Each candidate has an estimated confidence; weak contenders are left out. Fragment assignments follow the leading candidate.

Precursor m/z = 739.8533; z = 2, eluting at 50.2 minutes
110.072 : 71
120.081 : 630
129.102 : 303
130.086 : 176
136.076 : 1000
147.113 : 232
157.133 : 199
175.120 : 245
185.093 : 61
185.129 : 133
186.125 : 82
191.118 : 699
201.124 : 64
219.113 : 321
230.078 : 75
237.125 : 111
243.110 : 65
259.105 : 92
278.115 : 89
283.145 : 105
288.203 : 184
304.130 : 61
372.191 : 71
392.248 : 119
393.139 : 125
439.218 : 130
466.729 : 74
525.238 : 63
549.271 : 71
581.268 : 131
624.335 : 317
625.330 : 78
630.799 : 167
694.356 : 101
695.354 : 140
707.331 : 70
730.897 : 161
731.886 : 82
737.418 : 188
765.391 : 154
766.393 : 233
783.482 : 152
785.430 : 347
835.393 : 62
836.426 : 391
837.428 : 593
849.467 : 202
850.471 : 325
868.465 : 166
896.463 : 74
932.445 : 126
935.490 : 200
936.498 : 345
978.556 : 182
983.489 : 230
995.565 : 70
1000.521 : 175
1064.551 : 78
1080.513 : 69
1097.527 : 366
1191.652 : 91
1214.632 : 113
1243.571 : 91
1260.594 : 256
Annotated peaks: 120.081 (imm F), 129.102 (y1-H2O), 130.086 (y1-NH3), 136.076 (imm Y), 147.113 (y1), 186.125 (int(GK)), 191.118 (a2), 219.113 (b2), 230.078 (int(ND)), 278.115 (int(YN)), 393.139 (int(YND)), 439.218 (y3), 549.271 (y9 2+), 624.335 (y5), 630.799 (y10 2+), 737.418 (y6), 868.465 (y7), 983.489 (y8), 1080.513 (y9-NH3), 1097.527 (y9), 1243.571 (y10-NH3), 1260.594 (y10)
First choice: AFYNDMLGKYEK
Match probability: 0.99
Precursor error: +0.6 ppm; Matched intensity: 47%; Order taken from the database: A1-F2, G8-K9, Y10-E11
Probable second peptide in the scan: ALDNQVAALYNER/2 at m/z 738.87, with 175.120 (y1), 185.129 (b2), 581.268 (y4), 694.356 (y5), 765.391 (y6), 836.426 (y7), 935.490 (y8)

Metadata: Sample species: Maribacter sp. MAR_2009_72. The sample: strain: MAR_2009_72 (DSM 29384); material: cells; medium: HaHa_100V with 0.3 g/L casamino acids; treatment: galactose; dose: 2 g/L; time: harvest at OD600 0.25. Digestion of the proteins employed trypsin. The measurements used Q Exactive HF as the mass spectrometer and HCD for fragmentation.